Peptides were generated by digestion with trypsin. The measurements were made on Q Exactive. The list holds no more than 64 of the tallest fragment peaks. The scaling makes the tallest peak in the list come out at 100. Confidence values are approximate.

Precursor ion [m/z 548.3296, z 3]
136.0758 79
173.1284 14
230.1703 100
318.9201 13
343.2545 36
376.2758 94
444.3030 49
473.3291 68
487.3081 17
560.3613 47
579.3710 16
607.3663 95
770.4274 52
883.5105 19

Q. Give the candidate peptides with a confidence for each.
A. (+229.16)-ITYYITVSPK(+229.16) 0.99

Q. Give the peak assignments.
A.
imm(Y): 136.0758
cleaved tag: 230.1703
b_1: 343.2545
y_1: 376.2758
b_2: 444.3030
y_2: 473.3291
y_3: 560.3613
a_3: 579.3710
b_3: 607.3663
b_4: 770.4274
b_5: 883.5105

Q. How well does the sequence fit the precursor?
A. m/z (calc) = 548.3322; error = -4.7 ppm.

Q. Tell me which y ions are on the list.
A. y1, y2 and y3.

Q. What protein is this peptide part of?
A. Activated leukocyte cell adhesion molecule b (alcamb, F1QE54), residues 450 to 459.